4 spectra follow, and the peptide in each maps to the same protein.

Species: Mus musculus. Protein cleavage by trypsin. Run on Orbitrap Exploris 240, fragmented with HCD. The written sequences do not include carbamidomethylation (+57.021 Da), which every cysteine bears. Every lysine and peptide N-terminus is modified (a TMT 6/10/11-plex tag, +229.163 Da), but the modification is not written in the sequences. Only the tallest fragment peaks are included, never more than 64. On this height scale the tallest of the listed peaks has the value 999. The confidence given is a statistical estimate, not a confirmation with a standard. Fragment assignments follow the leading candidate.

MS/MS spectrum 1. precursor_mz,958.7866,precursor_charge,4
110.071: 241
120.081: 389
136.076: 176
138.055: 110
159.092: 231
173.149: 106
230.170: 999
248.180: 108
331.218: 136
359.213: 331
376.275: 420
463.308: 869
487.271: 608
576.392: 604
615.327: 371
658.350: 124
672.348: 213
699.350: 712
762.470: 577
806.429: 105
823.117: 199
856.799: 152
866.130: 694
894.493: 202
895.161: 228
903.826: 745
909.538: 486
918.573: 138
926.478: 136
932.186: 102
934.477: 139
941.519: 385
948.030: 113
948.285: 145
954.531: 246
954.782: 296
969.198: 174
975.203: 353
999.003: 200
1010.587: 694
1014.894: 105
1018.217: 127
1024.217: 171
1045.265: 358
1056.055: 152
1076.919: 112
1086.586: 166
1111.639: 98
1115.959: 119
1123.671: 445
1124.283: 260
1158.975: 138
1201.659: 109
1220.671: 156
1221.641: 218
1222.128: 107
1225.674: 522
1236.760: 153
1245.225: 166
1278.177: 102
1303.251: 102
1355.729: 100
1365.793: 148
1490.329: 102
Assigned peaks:
| m/z | ion |
|---|---|
| 230.170 | tag ion |
| 463.308 | y2 |
| 903.826 | b19(3+) |
| 699.350 | b4 |
| 1010.587 | y6 |
| 866.130 | b18(3+) |
| 487.271 | b2 |
| 576.392 | y3 |
| 762.470 | y4 |
| 909.538 | y5 |
| 1123.671 | y7 |
| 376.275 | y1 |
| 120.081 | immonium F |
| 941.519 | b20(3+) |
| 615.327 | b8(2+) |
| 1045.265 | y22(3+) |
| 975.203 | b21(3+) |
| 359.213 | b1 |
| 954.782 | prec-NH3(4+) isotope |
| 954.531 | prec-NH3(4+) |
| 159.092 | immonium W |
| 672.348 | b9(2+) |
| 999.003 | b15(2+) |
| 823.117 | b17(3+) |
| 1024.217 | b22(3+) |
| 1245.225 | y17(2+) |
| 1236.760 | y8 |
| 1365.793 | y9 |
| 934.477 | b14(2+) |
| 918.573 | y11(2+) |
| 331.218 | a1 |
| 926.478 | b6 |
| 1115.959 | y24(3+) |
| 1111.639 | y14(2+) |
Best candidate: EQPDLNFRNPAVQEEIKEIITFWLSK
Assignment confidence: 99%

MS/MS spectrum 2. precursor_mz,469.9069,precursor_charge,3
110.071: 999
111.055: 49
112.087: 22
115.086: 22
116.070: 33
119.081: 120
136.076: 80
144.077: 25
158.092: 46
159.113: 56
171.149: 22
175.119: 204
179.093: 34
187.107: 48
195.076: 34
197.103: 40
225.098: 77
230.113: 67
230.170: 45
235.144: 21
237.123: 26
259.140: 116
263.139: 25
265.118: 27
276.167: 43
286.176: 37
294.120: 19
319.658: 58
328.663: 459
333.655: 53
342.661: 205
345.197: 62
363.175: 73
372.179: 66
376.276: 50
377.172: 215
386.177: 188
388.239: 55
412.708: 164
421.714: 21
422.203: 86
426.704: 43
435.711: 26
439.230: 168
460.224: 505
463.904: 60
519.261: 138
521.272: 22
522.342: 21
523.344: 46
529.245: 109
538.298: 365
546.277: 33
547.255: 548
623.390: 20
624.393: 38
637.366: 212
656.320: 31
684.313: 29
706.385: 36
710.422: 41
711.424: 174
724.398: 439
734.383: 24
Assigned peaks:
| m/z | ion |
|---|---|
| 110.071 | immonium H |
| 547.255 | b3 |
| 460.224 | b2 |
| 724.398 | y6 |
| 538.298 | y4 |
| 377.172 | b5-H2O(2+) |
| 637.366 | y5 |
| 342.661 | b4(2+) |
| 175.119 | y1 |
| 386.177 | b5(2+) |
| 439.230 | y3 |
| 519.261 | a3 |
| 259.140 | y2-NH3 |
| 529.245 | b3-H2O |
| 422.203 | y3-NH3 |
| 136.076 | immonium Y |
| 225.098 | int SH |
| 345.197 | b1 |
| 463.904 | prec-H2O(3+) |
| 159.113 | int SV-CO |
| 333.655 | b4-H2O(2+) |
| 187.107 | int SV |
| 158.092 | y1-NH3 |
| 230.170 | tag ion |
| 276.167 | y2 |
| 426.704 | b6-H2O(2+) |
| 197.103 | int SH-CO |
| 286.176 | int SVV |
| 706.385 | y6-H2O |
| 656.320 | a4 |
| 684.313 | b4 |
| 265.118 | int YT |
| 237.123 | int YT-CO |
| 435.711 | b6(2+) |
| 263.139 | int VY |
| 521.272 | y4-NH3 |
| 112.087 | immonium R-NH3 |
| 235.144 | int VY-CO |
Best candidate: DDSHSVVYTR
Assignment confidence: 99%

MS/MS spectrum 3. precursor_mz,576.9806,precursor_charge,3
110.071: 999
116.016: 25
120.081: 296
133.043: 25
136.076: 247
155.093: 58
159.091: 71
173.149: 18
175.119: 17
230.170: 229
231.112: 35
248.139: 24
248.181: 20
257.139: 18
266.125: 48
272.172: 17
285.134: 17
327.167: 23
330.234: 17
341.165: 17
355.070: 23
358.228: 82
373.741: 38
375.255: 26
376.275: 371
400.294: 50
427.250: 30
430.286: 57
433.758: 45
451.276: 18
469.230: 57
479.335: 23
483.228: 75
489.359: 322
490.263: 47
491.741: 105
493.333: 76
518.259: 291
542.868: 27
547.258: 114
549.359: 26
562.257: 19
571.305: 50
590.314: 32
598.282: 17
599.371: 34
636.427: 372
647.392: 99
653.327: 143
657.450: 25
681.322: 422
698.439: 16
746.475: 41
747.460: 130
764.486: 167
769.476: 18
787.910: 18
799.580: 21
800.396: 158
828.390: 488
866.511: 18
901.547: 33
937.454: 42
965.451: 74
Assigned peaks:
| m/z | ion |
|---|---|
| 110.071 | immonium H |
| 828.390 | b4 |
| 681.322 | b3 |
| 636.427 | y3 |
| 376.275 | y1 |
| 489.359 | y2 |
| 120.081 | immonium F |
| 518.259 | b2 |
| 136.076 | immonium Y |
| 230.170 | tag ion |
| 764.486 | y4 |
| 800.396 | a4 |
| 653.327 | a3 |
| 747.460 | y4-NH3 |
| 547.258 | b6(2+) |
| 358.228 | b1 |
| 483.228 | b5(2+) |
| 965.451 | b5 |
| 571.305 | prec-NH3(3+) |
| 266.125 | int HQ |
| 490.263 | a2 |
| 937.454 | a5 |
| 746.475 | y4-H2O |
| 901.547 | y5 |
| 133.043 | immonium C(cam) |
| 451.276 | y5(2+) |
| 257.139 | int FH-CO |
| 330.234 | a1 |
| 285.134 | int FH |
Best candidate: QCYFHQFLK
Assignment confidence: 99%

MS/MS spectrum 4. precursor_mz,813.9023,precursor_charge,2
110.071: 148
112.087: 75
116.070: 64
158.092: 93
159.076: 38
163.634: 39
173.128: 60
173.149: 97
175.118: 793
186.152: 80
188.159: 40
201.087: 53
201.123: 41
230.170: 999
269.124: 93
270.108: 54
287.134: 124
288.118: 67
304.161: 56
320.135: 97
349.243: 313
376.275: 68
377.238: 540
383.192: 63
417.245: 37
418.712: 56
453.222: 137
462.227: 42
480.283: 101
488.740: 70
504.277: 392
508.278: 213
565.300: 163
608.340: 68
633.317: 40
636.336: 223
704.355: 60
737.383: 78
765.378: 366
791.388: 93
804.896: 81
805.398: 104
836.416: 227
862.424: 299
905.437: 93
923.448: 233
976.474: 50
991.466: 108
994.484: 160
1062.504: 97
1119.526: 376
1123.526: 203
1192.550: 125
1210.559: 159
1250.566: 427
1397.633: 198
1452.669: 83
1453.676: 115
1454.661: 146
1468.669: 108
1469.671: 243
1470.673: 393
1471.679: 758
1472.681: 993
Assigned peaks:
| m/z | ion |
|---|---|
| 230.170 | tag ion |
| 175.118 | y1 |
| 377.238 | b1 |
| 1250.566 | y12 |
| 504.277 | y4 |
| 1119.526 | y11 |
| 765.378 | b5 |
| 349.243 | a1 |
| 862.424 | y8 |
| 923.448 | b7 |
| 836.416 | b6 |
| 636.336 | b4 |
| 508.278 | b2 |
| 1123.526 | b9 |
| 565.300 | b3 |
| 994.484 | b8 |
| 1210.559 | b10 |
| 1192.550 | b10-H2O |
| 287.134 | y2-NH3 |
| 991.466 | y9 |
| 805.398 | prec-H2O(2+) isotope |
| 480.283 | a2 |
| 1062.504 | y10 |
| 905.437 | b7-H2O |
| 158.092 | y1-NH3 |
| 791.388 | y7 |
| 804.896 | prec-H2O(2+) |
| 737.383 | a5 |
| 112.087 | immonium R-NH3 |
| 608.340 | a4 |
| 288.118 | int EAS |
| 704.355 | y6 |
| 173.128 | int SI-CO |
| 304.161 | y2 |
| 270.108 | int EAS-H2O |
| 201.087 | int AE |
| 976.474 | b8-H2O |
| 201.123 | int SI |
| 633.317 | y5 |
| 159.076 | int AS |
| 417.245 | y3 |
Best candidate: FMGAEASAESIER
Assignment confidence: 99%

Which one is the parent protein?
Amino acid transporter heavy chain SLC3A1 (Slc3a1, Q91WV7).

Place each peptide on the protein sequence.
QCYFHQFLK (271-279), EQPDLNFRNPAVQEEIKEIITFWLSK (280-305), FMGAEASAESIER (379-391), DDSHSVVYTR (574-583).

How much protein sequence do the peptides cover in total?
covered=58; length=685 residues; coverage=8%